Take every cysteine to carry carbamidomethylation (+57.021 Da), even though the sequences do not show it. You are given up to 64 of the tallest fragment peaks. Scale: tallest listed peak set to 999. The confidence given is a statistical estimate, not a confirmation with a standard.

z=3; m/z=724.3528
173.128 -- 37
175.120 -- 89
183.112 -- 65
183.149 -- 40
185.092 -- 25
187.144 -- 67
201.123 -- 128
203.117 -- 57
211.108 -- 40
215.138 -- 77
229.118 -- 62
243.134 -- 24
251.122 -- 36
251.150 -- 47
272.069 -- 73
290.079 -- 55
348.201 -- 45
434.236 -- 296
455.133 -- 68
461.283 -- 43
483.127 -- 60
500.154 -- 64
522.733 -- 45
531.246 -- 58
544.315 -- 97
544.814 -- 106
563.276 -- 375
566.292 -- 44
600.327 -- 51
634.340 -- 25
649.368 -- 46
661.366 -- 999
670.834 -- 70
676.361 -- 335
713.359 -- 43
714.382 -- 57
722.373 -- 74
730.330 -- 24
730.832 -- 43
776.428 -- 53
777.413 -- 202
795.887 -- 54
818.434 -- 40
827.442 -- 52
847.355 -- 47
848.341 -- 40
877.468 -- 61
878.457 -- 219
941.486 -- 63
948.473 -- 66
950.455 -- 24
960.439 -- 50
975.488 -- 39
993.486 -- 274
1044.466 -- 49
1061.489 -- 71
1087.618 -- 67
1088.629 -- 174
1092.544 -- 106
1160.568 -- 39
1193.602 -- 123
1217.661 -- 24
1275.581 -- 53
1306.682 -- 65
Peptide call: ECNNPIHLTVDTTLEGTTR
Match probability: 99%
Chemical formula: C89H147N27O34S | Calculated monoisotopic mass: 2170.0324 Da | Mass error: +1.9 ppm | Explained intensity: 56% | Bond coverage: 13 of 18 | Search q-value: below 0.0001 | Neutral mass: 2170.037 Da
Matched peaks:
173.13	internal TV-CO
175.12	y1
183.11	internal TV-H2O
187.14	internal LT-CO
201.12	internal TV
215.14	internal LT
243.13	internal LE
251.15	internal IH
272.07	b2-H2O
290.08	b2
348.20	internal PIH
434.24	y4
500.15	b4-H2O
531.25	b9-H2O^2+
563.28	y5
676.36	y6
722.37	y13^2+
777.41	y7
795.89	b14-H2O^2+
818.43	y15-H2O^2+
827.44	y15^2+
847.36	b7-H2O
848.34	b7-NH3
878.46	y8
941.49	y17^2+
960.44	b8-H2O
993.49	y9
1061.49	b9-H2O
1092.54	y10
1193.60	y11
1275.58	b11-H2O
1306.68	y12

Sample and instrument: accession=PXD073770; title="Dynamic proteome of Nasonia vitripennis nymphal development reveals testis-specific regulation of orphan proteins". Sample: Nasonia vitripennis. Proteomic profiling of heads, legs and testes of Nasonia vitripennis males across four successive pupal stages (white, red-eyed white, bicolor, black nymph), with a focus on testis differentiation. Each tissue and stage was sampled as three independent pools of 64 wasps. For digestion, trypsin was used. Data acquired on Q Exactive HF.